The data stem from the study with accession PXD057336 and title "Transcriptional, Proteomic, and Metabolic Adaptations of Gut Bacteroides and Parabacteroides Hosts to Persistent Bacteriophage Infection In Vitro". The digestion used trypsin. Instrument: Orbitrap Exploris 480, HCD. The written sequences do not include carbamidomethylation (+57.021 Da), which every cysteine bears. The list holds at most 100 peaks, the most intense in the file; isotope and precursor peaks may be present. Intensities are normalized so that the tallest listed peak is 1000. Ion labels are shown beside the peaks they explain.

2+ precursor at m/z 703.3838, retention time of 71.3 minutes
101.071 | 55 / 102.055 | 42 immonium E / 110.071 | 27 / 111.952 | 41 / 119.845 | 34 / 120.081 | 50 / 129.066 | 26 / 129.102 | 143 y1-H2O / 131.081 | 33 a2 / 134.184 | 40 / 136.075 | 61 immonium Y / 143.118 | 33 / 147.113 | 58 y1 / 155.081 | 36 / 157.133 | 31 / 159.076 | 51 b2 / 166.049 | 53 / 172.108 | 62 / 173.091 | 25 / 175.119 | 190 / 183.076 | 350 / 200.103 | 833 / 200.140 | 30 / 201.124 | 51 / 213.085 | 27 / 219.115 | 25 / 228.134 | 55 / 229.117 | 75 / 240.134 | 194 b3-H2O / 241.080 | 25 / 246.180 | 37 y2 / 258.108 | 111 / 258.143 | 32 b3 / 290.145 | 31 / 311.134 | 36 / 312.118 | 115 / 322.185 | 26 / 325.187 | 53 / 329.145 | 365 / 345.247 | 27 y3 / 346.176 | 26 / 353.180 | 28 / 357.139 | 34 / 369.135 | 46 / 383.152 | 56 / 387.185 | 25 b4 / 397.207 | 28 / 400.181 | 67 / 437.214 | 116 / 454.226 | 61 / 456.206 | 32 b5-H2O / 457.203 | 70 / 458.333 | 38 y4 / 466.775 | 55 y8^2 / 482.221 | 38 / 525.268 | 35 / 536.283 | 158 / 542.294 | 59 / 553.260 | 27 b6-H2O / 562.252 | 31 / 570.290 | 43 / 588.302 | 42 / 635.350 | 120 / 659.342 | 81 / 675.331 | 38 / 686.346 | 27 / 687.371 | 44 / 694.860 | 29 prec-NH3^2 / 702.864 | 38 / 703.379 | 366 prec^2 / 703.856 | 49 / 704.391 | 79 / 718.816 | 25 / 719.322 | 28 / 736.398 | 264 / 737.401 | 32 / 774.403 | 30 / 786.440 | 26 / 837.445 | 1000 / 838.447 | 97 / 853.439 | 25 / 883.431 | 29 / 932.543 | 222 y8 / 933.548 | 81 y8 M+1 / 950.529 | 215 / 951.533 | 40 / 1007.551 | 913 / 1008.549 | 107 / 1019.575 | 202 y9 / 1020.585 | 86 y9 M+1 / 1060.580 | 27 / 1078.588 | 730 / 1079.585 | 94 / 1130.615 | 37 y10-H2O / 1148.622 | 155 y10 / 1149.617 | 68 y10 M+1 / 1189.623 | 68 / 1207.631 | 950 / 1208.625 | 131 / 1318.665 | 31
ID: GTVESPDYVLVVK
Posterior probability: 90%
Bond coverage: 8 of 12
Observed mass: 1404.753 Da
Stretches of unproven order: G1-T2, P6-V9
Probably mixed in: AQEAGITTVVFDR, charge 2, m/z 703.86; its peaks: y1 = 175.119 | b2 = 200.103 | y2 = 290.145 | b3 = 329.145 | b4 = 400.181 | y3 = 437.214 | b5 = 457.203 | y4 = 536.283 | b6 = 570.290 | y5 = 635.350 | y6 = 736.398 | y7 = 837.445 | y8 = 950.529 | y9 = 1007.551 | y10 = 1078.588 | y11 = 1207.631